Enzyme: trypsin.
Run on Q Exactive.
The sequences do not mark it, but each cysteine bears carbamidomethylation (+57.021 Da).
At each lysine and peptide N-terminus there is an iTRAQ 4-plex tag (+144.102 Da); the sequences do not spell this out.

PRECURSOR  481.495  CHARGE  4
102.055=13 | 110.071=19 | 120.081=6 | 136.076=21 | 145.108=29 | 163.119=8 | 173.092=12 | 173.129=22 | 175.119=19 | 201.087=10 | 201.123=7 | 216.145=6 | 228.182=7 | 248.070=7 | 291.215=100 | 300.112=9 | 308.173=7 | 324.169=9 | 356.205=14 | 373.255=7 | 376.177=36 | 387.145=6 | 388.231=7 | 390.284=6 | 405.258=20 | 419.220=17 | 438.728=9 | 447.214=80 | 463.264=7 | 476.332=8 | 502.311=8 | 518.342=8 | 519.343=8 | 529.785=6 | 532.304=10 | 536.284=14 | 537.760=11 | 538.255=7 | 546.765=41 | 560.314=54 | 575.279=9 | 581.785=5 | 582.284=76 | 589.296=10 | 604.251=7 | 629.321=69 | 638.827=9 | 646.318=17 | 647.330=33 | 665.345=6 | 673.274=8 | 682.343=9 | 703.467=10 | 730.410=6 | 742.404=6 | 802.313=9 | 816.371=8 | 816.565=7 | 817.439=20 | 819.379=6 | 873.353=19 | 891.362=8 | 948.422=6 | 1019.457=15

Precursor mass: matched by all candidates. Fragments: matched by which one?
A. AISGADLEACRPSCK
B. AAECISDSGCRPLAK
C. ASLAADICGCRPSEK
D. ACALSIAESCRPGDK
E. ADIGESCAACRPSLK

It's D: ACALSIAESCRPGDK.

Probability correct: 0.99
Marked peaks: {"y(1) +K": 291.215, "y(3) +GD": 463.264, "y(4) +P": 560.314, "y(6)^2+ +CR": 438.728, "y(8)^2+ +ES": 546.765, "y(9)^2+ +A": 582.284, "y(10)^2+ +I": 638.827, "b(1) +A": 216.145, "b(2) +C": 376.177, "b(3) +A": 447.214, "b(5) +LS": 647.330, "y(2)-18": 388.231, "y(8)-18^2+": 537.760, "y(8)-17^2+": 538.255, "b(5)-18": 629.321, "b(6)-18": 742.404, "a(3)": 419.220, "int AE-28": 173.092, "int LS-28": 173.129, "int AE": 201.087, "int LS": 201.123, "int SC": 248.070, "imm(E)": 102.055, "intact tag": 145.108}